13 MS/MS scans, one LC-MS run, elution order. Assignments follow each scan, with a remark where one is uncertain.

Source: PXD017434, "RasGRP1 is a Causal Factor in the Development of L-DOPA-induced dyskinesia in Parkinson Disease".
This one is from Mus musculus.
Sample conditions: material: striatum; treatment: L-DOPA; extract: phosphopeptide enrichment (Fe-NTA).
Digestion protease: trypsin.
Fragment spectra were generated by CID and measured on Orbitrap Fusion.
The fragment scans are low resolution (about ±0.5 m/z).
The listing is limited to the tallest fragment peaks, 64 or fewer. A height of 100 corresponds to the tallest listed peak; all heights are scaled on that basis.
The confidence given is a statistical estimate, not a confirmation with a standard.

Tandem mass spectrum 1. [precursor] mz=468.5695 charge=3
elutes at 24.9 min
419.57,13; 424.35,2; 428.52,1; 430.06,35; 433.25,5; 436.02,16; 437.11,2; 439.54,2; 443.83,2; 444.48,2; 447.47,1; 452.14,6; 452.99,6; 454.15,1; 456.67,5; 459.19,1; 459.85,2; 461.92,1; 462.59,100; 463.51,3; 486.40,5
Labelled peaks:
ion	m/z
y2 +GK(+229.16)	433.25
b9^2	486.40
parent-H2O^3	462.59
Ranking:
1. (+229.16)-TSS(+79.97)GGGGGTGK(+229.16) (confidence 0.25)
2. (+229.16)-TS(+79.97)SGGGGGTGK(+229.16) (confidence 0.20)
3. (+229.16)-TSSGGGGGT(+79.97)GK(+229.16) (confidence 0.10)
4. (+229.16)-T(+79.97)SSGGGGGTGK(+229.16) (confidence 0.05)
These differ only in where the modification sits.

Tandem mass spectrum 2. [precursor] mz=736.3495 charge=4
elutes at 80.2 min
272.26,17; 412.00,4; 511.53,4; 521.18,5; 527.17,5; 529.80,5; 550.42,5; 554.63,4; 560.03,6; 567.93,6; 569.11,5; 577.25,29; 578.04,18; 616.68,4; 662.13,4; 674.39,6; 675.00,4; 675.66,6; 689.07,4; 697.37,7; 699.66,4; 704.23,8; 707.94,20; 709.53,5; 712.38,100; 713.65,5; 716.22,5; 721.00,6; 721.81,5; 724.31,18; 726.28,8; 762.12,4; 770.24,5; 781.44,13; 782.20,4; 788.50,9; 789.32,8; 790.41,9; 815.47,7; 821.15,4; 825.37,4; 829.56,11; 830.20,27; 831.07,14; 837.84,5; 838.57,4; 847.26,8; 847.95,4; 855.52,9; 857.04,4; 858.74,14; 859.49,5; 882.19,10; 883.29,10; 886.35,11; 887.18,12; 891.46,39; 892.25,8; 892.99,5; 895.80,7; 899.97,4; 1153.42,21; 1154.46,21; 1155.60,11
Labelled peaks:
ion	m/z
y2 +PR	272.26
y10	1153.42
y10^2	577.25
b8^2	724.31
b9^2 +E	788.50
b19^3	891.46
y6-NH3	781.44
b10-H2O^2	830.20
b19-H3PO4^3	858.74
y7 or y15^2	855.52
Ranking:
1. (+229.16)-K(+229.16)YSNS(+79.97)DNVETIPNSGHMEEPR (confidence 0.50)
2. (+229.16)-K(+229.16)YS(+79.97)NSDNVETIPNSGHMEEPR (confidence 0.20)
3. (+229.16)-K(+229.16)Y(+79.97)SNSDNVETIPNSGHMEEPR (confidence 0.15)
4. (+229.16)-K(+229.16)YSNSDNVETIPNS(+79.97)GHMEEPR (confidence 0.05)
These differ only in where the modification sits.
Organism: Mus musculus

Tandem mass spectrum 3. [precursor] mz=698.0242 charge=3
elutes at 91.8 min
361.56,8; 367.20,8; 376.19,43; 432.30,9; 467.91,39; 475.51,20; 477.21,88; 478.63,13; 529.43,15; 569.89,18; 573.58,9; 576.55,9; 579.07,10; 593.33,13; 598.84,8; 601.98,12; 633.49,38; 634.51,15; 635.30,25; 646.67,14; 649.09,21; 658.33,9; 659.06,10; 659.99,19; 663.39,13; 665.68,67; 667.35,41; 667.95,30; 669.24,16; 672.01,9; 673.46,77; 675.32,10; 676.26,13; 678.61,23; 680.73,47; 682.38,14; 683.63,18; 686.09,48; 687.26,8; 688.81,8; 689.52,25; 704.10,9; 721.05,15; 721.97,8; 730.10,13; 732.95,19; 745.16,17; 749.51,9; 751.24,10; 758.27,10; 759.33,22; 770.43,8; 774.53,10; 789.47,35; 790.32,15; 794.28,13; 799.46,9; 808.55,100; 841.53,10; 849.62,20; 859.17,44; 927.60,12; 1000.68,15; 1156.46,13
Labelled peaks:
ion	m/z
y1 +K(+229.16)	376.19
y2 +T	477.21
y3 +V	576.55
y4 +G	633.49
y6 +SE	849.62
y11^2	676.26
b8^2	529.43
b9 +V	1156.46
b14^2	808.55
b15^2 +T	859.17
b10-H3PO4^2	573.58
b14-H3PO4^2 or b13^2	759.33
parent-H3PO4^3	665.68
y4 isotope	634.51
Ranking:
1. (+229.16)-SLS(+79.97)GSTNTVSSEGVTK(+229.16) (confidence 0.35)
2. (+229.16)-SLSGS(+79.97)TNTVSSEGVTK(+229.16) (confidence 0.30)
3. (+229.16)-S(+79.97)LSGSTNTVSSEGVTK(+229.16) (confidence 0.15)
4. (+229.16)-SLSGST(+79.97)NTVSSEGVTK(+229.16) (confidence 0.10)
These differ only in where the modification sits.
Organism: Mus musculus

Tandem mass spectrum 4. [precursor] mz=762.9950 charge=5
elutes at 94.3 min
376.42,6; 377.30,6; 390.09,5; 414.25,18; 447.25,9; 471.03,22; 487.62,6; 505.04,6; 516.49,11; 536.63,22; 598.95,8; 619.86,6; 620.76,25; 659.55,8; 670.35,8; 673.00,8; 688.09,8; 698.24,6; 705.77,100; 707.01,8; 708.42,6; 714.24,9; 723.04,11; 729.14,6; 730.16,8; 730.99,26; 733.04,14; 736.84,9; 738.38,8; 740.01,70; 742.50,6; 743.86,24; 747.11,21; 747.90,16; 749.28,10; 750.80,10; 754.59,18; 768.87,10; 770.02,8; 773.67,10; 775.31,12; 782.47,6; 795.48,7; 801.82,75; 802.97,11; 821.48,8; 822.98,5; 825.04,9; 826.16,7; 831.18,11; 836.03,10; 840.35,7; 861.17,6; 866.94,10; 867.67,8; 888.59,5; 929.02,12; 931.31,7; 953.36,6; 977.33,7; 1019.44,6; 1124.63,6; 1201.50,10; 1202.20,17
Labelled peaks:
ion	m/z
y1 +K(+229.16)	376.42
y4 +PGE	659.55
y9^2	598.95
y19^2	1124.63
y21^2 +PG	1201.50
y21^3	801.82
b7^2	536.63
b11^2	705.77
b14^2 or y13^2	831.18
Ranking:
1. (+229.16)-K(+229.16)AEAAAAPAVAPGPAQPGHVS(+79.97)PTPATTS(+79.97)PGEK(+229.16) (confidence 0.45)
2. (+229.16)-K(+229.16)AEAAAAPAVAPGPAQPGHVSPT(+79.97)PATTS(+79.97)PGEK(+229.16) (confidence 0.20)
3. (+229.16)-K(+229.16)AEAAAAPAVAPGPAQPGHVS(+79.97)PT(+79.97)PATTSPGEK(+229.16) (confidence 0.05)
These differ only in where the modification sits.

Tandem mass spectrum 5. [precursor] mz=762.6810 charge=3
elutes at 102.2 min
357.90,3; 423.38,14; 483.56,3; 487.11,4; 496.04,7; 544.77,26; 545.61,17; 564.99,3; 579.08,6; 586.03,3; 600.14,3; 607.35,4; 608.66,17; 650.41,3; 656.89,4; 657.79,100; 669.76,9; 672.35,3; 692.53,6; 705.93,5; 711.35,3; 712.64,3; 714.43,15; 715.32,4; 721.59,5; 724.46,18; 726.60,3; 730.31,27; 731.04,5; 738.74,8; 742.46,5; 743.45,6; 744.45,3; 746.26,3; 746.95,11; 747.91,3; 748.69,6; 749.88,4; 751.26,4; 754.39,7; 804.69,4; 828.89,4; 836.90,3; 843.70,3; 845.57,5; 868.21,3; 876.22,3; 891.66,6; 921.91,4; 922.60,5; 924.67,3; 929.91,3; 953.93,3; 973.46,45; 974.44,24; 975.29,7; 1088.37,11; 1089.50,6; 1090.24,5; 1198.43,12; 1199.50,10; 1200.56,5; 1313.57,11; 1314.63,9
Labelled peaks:
ion	m/z
y6	711.35
y9 +PS(+79.97)L	1088.37
y9^2	544.77
y10^2 +Q	608.66
y11 +P	1313.57
b6	714.43
b7^2 +M	423.38
b8 +Q	973.46
y12-H3PO4^2	672.35
y10-H2O or b10	1198.43
parent-H3PO4^3	730.31
b6 isotope	715.32
b8 isotope	974.44
y9 isotope	1089.50
y11 isotope	1314.63
Ranking:
1. (+229.16)-TAPSAGMQPQPS(+79.97)LC(+57.02)SSAMR (confidence 0.35)
2. (+229.16)-TAPSAGMQPQPSLC(+57.02)SS(+79.97)AMR (confidence 0.30)
3. (+229.16)-TAPSAGMQPQPSLC(+57.02)S(+79.97)SAMR (confidence 0.30)
These differ only in where the modification sits.
Organism: Mus musculus

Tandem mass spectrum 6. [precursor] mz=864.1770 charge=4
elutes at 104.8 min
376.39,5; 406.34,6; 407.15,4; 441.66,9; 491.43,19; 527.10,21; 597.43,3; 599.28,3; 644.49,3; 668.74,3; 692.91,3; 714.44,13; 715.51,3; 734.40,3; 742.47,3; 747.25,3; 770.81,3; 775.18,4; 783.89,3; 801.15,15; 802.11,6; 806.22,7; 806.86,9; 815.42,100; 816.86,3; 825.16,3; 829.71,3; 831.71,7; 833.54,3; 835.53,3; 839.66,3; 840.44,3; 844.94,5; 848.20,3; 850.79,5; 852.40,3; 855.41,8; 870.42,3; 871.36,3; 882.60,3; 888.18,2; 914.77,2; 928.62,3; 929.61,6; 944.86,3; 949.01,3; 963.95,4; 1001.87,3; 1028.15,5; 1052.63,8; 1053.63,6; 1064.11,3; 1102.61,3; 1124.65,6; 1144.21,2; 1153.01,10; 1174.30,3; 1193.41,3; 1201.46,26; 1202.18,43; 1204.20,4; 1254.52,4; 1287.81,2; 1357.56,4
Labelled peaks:
ion	m/z
y1 +K(+229.16)	376.39
y19^2	1124.65
y20^2 +G	1153.01
y21^2 +P	1201.46
b6	714.44
b8 +PA	882.60
b8^2	441.66
b9^2 +V	491.43
b10 +A	1052.63
b10^2	527.10
b6 isotope	715.51
b10 isotope	1053.63
Ranking:
1. (+229.16)-AEAAAAPAVAPGPAQPGHVS(+79.97)PTPATTS(+79.97)PGEK(+229.16) (confidence 0.50)
2. (+229.16)-AEAAAAPAVAPGPAQPGHVSPT(+79.97)PATTS(+79.97)PGEK(+229.16) (confidence 0.20)
3. (+229.16)-AEAAAAPAVAPGPAQPGHVS(+79.97)PT(+79.97)PATTSPGEK(+229.16) (confidence 0.05)
4. (+229.16)-AEAAAAPAVAPGPAQPGHVS(+79.97)PTPATT(+79.97)SPGEK(+229.16) (confidence 0.05)
These differ only in where the modification sits.

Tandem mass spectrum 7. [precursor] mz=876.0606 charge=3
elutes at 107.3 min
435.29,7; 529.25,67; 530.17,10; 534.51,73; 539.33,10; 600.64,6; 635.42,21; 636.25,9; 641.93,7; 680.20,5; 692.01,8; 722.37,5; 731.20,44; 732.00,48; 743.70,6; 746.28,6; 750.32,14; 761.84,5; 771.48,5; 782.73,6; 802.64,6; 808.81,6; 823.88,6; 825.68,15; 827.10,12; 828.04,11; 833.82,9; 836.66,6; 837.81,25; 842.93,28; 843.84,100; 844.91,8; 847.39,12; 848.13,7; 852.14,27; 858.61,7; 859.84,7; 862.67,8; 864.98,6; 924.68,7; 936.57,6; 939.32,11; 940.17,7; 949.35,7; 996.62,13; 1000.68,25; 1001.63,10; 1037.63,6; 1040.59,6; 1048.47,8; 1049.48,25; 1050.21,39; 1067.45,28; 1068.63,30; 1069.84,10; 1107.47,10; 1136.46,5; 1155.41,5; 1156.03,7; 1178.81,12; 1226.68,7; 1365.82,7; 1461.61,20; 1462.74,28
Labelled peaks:
ion	m/z
y3 +YPR	435.29
y5 +AE	635.42
y6 +D	750.32
y10	1136.46
y13 +PPM	1461.61
y13^2	731.20
y15^2 +SS(+79.97)	858.61
y18^2 +PER	1049.48
y20^2 +PD	1155.41
b3 +(+229.16)-SPD	529.25
b10^2	680.20
b12^2 +ML	802.64
b15^2 +SAD	939.32
b16^2 +D	996.62
b20^2	1226.68
y7-H2O	847.39
y13-H2O^2	722.37
b8-H3PO4	1067.45
b8-H3PO4^2	534.51
y18-H3PO4^2 or y17^2	1000.68
parent-H3PO4^3	843.84
b3 isotope	530.17
y5 isotope	636.25
Ranking:
1. (+229.16)-SPDPERSS(+79.97)PPMLSADDAEYPR (confidence 0.85)
2. (+229.16)-SPDPERS(+79.97)SPPMLSADDAEYPR (confidence 0.15)
These differ only in where the modification sits.
Monoisotopic mass: 2625.1621 Da | Error: -0.8 ppm | Organism: Mus musculus | Stretches of unproven order: P2-D3, P4-R6, S7-S8, S13-D15, A17-E18, Y19-P20

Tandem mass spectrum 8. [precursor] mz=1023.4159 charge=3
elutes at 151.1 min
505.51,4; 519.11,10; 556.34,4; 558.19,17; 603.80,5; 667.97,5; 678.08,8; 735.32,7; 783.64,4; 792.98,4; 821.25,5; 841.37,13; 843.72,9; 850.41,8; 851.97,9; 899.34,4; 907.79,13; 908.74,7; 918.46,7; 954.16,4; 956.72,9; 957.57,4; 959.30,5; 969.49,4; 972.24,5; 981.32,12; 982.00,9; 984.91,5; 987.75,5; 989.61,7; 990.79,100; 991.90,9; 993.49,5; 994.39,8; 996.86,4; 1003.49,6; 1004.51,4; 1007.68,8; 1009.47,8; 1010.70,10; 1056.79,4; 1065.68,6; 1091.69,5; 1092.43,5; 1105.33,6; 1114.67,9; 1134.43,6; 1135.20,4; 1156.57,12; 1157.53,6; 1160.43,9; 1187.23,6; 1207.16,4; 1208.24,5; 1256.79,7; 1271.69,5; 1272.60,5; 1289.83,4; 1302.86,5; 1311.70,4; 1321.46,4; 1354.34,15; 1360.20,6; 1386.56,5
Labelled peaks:
ion	m/z
y4	558.19
y7 +PAD	841.37
y9 +PA	1009.47
y10 +F	1156.57
y11 +D	1271.69
y12 +D	1386.56
b12^2	899.34
b13^2 +D	956.72
b16^2 +FPA	1114.67
b9-H3PO4^2	678.08
b10-H3PO4^2	735.32
b11-H3PO4^2	792.98
b12-H3PO4^2	850.41
b13-H3PO4^2	907.79
b16-H3PO4^2	1065.68
b19-H3PO4^2	1207.16
b14-H3PO4^2 or b6-H3PO4	981.32
parent-H3PO4^3	990.79
y10 isotope	1157.53
Ranking:
1. (+229.16)-SYS(+79.97)RFEEEDDDDDFPAPADGYYR (confidence 0.60)
2. (+229.16)-S(+79.97)YSRFEEEDDDDDFPAPADGYYR (confidence 0.35)
These differ only in where the modification sits.
Organism: Mus musculus

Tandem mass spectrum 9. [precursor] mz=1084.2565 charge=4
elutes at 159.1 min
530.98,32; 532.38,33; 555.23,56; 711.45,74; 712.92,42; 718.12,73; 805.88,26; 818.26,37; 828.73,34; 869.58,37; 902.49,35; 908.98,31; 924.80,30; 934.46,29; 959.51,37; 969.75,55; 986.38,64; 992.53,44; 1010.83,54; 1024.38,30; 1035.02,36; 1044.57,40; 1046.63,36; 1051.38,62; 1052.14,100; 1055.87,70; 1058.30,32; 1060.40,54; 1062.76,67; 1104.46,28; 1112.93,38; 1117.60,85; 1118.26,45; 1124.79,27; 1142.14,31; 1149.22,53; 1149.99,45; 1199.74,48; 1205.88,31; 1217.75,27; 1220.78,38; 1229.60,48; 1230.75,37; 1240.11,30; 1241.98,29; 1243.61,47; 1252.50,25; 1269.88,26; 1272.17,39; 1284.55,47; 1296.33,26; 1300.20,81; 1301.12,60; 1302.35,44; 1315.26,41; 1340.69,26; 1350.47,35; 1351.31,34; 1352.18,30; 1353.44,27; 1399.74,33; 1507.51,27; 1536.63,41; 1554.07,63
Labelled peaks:
ion	m/z
y7	1062.76
y8 +S(+79.97)	1229.60
y18^2	1149.22
y19^2 +T	1199.74
y21^2 +NS	1300.20
y22^2 +T	1350.47
b5	711.45
y8 isotope	1230.75
Ranking:
1. (+229.16)-APSPEPPTEEVAAETNSTPDDLEAQDALS(+79.97)PETTEEK(+229.16) (confidence 0.35)
2. (+229.16)-APSPEPPTEEVAAETNST(+79.97)PDDLEAQDALSPETTEEK(+229.16) (confidence 0.15)
3. (+229.16)-APSPEPPTEEVAAETNSTPDDLEAQDALSPETT(+79.97)EEK(+229.16) (confidence 0.15)
4. (+229.16)-APSPEPPTEEVAAETNSTPDDLEAQDALSPET(+79.97)TEEK(+229.16) (confidence 0.10)
These differ only in where the modification sits.

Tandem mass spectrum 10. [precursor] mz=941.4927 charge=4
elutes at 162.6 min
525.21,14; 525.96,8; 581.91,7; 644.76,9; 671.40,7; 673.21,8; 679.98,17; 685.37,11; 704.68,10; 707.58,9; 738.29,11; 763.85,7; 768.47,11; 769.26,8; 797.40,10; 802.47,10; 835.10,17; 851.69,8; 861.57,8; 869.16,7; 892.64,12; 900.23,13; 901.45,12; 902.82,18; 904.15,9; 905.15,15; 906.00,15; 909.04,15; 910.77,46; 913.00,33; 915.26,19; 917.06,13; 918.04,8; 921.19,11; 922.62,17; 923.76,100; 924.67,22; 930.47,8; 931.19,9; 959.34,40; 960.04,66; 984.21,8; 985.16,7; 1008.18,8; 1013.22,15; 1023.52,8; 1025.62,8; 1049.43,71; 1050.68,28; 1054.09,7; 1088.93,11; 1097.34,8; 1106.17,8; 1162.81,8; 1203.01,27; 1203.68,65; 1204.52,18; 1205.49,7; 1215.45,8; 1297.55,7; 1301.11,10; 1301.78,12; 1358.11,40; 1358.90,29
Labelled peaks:
ion	m/z
y6	707.58
y10	1049.43
y10^2	525.21
y11 +L	1162.81
y11^2	581.91
y13^2 +PV	679.98
y18^2	923.76
b4	671.40
b17^2	1008.18
b23^2	1301.11
b24^2 +L	1358.11
b16-H3PO4^2	910.77
b17-H3PO4^2 or b16^2	959.34
b22-H3PO4^2 or b21^2	1203.01
parent-H3PO4^4	917.06
Ranking:
1. (+229.16)-VRVSTETSSPLS(+79.97)PPAVPPPPVPVLPGTSSSQTER (confidence 0.25)
2. (+229.16)-VRVSTETSS(+79.97)PLSPPAVPPPPVPVLPGTSSSQTER (confidence 0.25)
3. (+229.16)-VRVSTETS(+79.97)SPLSPPAVPPPPVPVLPGTSSSQTER (confidence 0.05)
These differ only in where the modification sits.

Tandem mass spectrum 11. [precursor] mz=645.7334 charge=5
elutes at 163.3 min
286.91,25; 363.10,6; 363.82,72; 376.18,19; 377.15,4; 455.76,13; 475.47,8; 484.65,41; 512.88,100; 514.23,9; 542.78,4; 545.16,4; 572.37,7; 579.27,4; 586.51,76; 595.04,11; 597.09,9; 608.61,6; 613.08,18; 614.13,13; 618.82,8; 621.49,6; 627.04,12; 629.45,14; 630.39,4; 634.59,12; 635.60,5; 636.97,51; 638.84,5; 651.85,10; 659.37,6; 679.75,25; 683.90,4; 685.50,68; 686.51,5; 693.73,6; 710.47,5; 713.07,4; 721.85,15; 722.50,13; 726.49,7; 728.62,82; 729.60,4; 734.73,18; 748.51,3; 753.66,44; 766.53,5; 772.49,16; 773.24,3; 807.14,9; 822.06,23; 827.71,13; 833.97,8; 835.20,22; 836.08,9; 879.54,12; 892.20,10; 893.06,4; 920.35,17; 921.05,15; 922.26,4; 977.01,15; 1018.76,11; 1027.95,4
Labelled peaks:
ion	m/z
y1 +K(+229.16)	376.18
y3 +PV	572.37
y4 +G	629.45
y5 +P	726.49
y5^2	363.82
y7^2 +PS	455.76
y8^2 +G	484.65
y9^2 +G	512.88
y10^2 +F	586.51
y13^2 +GLT	721.85
b14^2	835.20
b16^2 +LG	920.35
b17^2 +L	977.01
y11^2 or b4	636.97
y15^2 or b13^2	807.14
b15^2 or y7-H2O	892.20
y1 isotope	377.15
y4 isotope	630.39
Ranking:
1. (+229.16)-GPRPGSLDY(+79.97)SSGEGLGLTFGGPSPGPVK(+229.16) (confidence 0.55)
2. (+229.16)-GPRPGS(+79.97)LDYSSGEGLGLTFGGPSPGPVK(+229.16) (confidence 0.25)
3. (+229.16)-GPRPGSLDYS(+79.97)SGEGLGLTFGGPSPGPVK(+229.16) (confidence 0.10)
4. (+229.16)-GPRPGSLDYSS(+79.97)GEGLGLTFGGPSPGPVK(+229.16) (confidence 0.10)
These differ only in where the modification sits.
Organism: Mus musculus

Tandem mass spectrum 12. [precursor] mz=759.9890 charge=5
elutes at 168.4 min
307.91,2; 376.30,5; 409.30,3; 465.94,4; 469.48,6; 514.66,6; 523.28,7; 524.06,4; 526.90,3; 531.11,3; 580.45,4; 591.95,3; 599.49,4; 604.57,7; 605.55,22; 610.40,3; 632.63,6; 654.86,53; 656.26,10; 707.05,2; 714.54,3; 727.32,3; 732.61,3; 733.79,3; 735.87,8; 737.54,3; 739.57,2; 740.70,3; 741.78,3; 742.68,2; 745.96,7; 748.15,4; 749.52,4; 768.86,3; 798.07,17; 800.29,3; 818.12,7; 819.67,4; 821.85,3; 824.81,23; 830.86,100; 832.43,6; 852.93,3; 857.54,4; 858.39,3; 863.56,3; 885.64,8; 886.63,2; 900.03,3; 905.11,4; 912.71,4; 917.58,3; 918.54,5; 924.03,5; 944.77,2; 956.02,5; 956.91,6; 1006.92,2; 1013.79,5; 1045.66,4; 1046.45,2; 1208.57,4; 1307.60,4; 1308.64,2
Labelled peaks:
ion	m/z
y1 +K(+229.16)	376.30
y2 +F	523.28
y3 +G	580.45
y7^2	656.26
b8	1045.66
b9 +Y	1208.57
b10 +V	1307.60
y19-H3PO4^3 or y18^3	798.07
y19-H2O^3 or y19-NH3^3	824.81
y19^3 or y20-H3PO4^3	830.86
b10 isotope	1308.64
Ranking:
1. (+229.16)-TEATQGLDYVPSAGTIS(+79.97)PTSSLEEDK(+229.16)GFK(+229.16) (confidence 0.60)
2. (+229.16)-TEATQGLDYVPSAGTISPTS(+79.97)SLEEDK(+229.16)GFK(+229.16) (confidence 0.10)
3. (+229.16)-TEATQGLDYVPSAGTISPTSS(+79.97)LEEDK(+229.16)GFK(+229.16) (confidence 0.10)
4. (+229.16)-TEATQGLDYVPS(+79.97)AGTISPTSSLEEDK(+229.16)GFK(+229.16) (confidence 0.10)
These differ only in where the modification sits.
Organism: Mus musculus

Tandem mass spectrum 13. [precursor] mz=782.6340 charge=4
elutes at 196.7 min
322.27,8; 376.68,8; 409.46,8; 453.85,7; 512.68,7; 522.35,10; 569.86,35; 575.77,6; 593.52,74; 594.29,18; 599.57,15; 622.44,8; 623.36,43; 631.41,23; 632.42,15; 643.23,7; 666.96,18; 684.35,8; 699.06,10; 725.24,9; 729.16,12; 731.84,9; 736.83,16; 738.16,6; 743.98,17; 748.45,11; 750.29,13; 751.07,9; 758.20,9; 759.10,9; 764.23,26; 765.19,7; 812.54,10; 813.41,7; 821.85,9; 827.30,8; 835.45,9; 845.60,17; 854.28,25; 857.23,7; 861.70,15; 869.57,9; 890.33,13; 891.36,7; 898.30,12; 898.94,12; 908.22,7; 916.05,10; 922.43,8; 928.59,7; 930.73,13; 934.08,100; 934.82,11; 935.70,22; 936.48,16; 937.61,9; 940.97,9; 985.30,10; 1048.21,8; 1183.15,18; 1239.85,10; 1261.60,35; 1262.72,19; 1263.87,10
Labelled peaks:
ion	m/z
y2 +FR	322.27
y4 +EA	522.35
y7 +ALE	835.45
y8 +S	922.43
y11 +PEL	1261.60
y11^2	631.41
y12^2 +A	666.96
y16^2	857.23
b12^2	736.83
b16^2	934.08
y14-H3PO4^2	743.98
parent-H3PO4^4	758.20
y11 isotope	1262.72
Ranking:
1. (+229.16)-RLSLESEGANEGAT(+79.97)AAPELSALEEAFR (confidence 0.60)
2. (+229.16)-RLS(+79.97)LESEGANEGATAAPELSALEEAFR (confidence 0.15)
3. (+229.16)-RLSLES(+79.97)EGANEGATAAPELSALEEAFR (confidence 0.15)
These differ only in where the modification sits.
Organism: Mus musculus